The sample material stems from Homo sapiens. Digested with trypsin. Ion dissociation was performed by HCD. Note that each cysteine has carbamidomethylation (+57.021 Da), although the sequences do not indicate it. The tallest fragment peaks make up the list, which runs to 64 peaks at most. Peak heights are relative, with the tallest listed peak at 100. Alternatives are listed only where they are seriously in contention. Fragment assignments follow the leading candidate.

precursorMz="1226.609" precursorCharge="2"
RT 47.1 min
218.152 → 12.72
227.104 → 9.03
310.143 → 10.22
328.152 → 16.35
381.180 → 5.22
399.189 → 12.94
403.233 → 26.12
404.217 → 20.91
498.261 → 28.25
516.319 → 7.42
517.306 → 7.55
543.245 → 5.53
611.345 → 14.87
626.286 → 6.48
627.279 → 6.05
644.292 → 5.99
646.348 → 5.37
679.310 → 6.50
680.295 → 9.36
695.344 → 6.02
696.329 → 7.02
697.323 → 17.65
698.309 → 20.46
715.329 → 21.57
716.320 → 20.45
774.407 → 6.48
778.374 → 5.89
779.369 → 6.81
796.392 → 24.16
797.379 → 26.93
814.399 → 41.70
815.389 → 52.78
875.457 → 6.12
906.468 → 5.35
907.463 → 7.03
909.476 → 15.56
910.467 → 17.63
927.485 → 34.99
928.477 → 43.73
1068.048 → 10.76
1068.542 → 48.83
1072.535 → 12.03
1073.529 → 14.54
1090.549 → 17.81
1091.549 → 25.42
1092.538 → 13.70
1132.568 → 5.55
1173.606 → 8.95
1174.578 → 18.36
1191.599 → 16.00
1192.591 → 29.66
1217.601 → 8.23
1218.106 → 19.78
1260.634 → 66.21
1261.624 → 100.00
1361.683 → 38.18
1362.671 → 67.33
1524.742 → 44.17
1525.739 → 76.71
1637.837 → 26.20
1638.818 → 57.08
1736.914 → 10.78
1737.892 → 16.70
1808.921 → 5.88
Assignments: 218.152 = y2+, 404.217 = y4+, 517.306 = y5+, 646.348 = y6+, 907.463 = y8+, 1261.624 = y11+, 1362.671 = y12+, 1525.739 = y13+, 1638.818 = y14+, 1737.892 = y15+, 1808.921 = y16+, 1068.542 = y19++, 1132.568 = y20++, 543.245 = b5+, 644.292 = b6+, 715.329 = b7+, 814.399 = b8+, 927.485 = b9+, 1090.549 = b10+, 1191.599 = b11+, 626.286 = b6-H2O+, 627.279 = b6-NH3+, 697.323 = b7-H2O+, 698.309 = b7-NH3+, 796.392 = b8-H2O+, 797.379 = b8-NH3+, 909.476 = b9-H2O+, 910.467 = b9-NH3+, 1072.535 = b10-H2O+, 1073.529 = b10-NH3+, 1173.606 = b11-H2O+, 1174.578 = b11-NH3+, 1217.601 = prec-H2O++, 1218.106 = prec-NH3++, 227.104 = PE internal, 310.143 = PET-H2O internal, 328.152 = PET internal, 399.189 = PETA internal, 498.261 = PETAV internal, 611.345 = PETAVI internal
Assignment: TSQPETAVIYTPQENFEIGQ(deam)AK
Assignment confidence: likely, 80%
Other possibilities: TSQPETAVIYTPQEN(deam)FEIGQAK, long shot, 10%; TSQPETAVIYTPQ(deam)ENFEIGQAK, long shot, 5%
The peaks do not settle the modification site.
Measured neutral mass: 2451.203 Da